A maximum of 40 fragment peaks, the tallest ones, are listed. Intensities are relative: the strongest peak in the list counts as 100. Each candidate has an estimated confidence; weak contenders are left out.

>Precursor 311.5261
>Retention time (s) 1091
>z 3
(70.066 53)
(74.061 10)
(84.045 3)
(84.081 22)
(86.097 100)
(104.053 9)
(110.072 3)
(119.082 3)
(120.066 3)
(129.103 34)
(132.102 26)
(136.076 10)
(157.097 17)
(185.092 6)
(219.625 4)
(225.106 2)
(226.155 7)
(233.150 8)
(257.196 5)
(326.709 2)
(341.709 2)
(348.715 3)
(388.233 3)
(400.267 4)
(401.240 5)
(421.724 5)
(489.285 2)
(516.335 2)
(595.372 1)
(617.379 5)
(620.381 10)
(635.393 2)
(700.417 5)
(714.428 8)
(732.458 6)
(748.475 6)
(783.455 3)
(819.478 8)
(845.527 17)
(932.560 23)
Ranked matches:
  SPKKKMTL - 99%
PTMs: none; Molecular formula: C41H77N11O11S; Bond coverage: 5 of 7; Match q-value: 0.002
Peaks accounted for: 132.102 -> y1 | 233.150 -> y2 | 620.381 -> y5 | 748.475 -> y6 | 845.527 -> y7 | 185.092 -> b2 | 157.097 -> b3++ | 700.417 -> b6 | 401.240 -> b7++ | 341.709 -> b6-H2O++ | 783.455 -> b7-H2O | 932.560 -> precursor | 226.155 -> int(PK) | 257.196 -> int(KK) | 489.285 -> int(KKMT) | 516.335 -> int(KKKM) | 70.066 -> P immonium | 74.061 -> T immonium | 84.081 -> K-NH3 immonium | 86.097 -> L/I immonium | 104.053 -> M immonium

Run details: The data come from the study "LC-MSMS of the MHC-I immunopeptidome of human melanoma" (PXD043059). Material from Homo sapiens was analysed. Sample conditions: extract: MHC class I immunoprecipitated peptides. The peptides under study were measured in the absence of a protease digestion step. Tandem mass spectra were obtained on orbitrap.